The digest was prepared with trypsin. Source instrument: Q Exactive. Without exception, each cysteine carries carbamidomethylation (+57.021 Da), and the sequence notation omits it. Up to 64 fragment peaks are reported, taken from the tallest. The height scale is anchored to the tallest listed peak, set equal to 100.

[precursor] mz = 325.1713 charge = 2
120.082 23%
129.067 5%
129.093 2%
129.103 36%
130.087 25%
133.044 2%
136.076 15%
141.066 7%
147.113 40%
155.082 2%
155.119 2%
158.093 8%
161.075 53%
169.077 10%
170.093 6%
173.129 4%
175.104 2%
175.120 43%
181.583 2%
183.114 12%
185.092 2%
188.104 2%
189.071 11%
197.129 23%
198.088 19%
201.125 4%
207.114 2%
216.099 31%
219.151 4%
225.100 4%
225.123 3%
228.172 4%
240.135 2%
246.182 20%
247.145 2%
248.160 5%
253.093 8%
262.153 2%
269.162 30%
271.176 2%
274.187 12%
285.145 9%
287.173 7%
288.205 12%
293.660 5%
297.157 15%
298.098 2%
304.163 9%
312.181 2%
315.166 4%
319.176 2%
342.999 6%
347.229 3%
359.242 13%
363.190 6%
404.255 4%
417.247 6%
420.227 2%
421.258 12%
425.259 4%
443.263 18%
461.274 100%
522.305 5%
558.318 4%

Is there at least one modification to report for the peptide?
No, none.

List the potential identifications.
* GMGGTVK: very strong, 99%

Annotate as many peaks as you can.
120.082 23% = ?
129.067 5% = ?
129.093 2% = ?
129.103 36% = y1-H2O
130.087 25% = y1-NH3
133.044 2% = ?
136.076 15% = ?
141.066 7% = ?
147.113 40% = y1
155.082 2% = ?
155.119 2% = ?
158.093 8% = ?
161.075 53% = a2
169.077 10% = ?
170.093 6% = ?
173.129 4% = ?
175.104 2% = ?
175.120 43% = ?
181.583 2% = ?
183.114 12% = ?
185.092 2% = ?
188.104 2% = ?
189.071 11% = b2
197.129 23% = ?
198.088 19% = GGT-H2O internal
201.125 4% = ?
207.114 2% = ?
216.099 31% = GGT internal
219.151 4% = ?
225.100 4% = ?
225.123 3% = ?
228.172 4% = y2-H2O
240.135 2% = ?
246.182 20% = y2
247.145 2% = ?
248.160 5% = ?
253.093 8% = ?
262.153 2% = ?
269.162 30% = ?
271.176 2% = ?
274.187 12% = ?
285.145 9% = ?
287.173 7% = ?
288.205 12% = ?
293.660 5% = ?
297.157 15% = ?
298.098 2% = ?
304.163 9% = ?
312.181 2% = ?
315.166 4% = GGTV internal
319.176 2% = ?
342.999 6% = ?
347.229 3% = y3
359.242 13% = ?
363.190 6% = ?
404.255 4% = y4
417.247 6% = ?
420.227 2% = ?
421.258 12% = ?
425.259 4% = ?
443.263 18% = y5-H2O
461.274 100% = y5
522.305 5% = ?
558.318 4% = ?

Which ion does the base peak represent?
The identity of the m/z 461.274 peak is y5: the last 5 residues (GGTVK), charge 1+.

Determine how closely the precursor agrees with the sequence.
By calculation the m/z is 325.1705, which means an error of +2.4 ppm.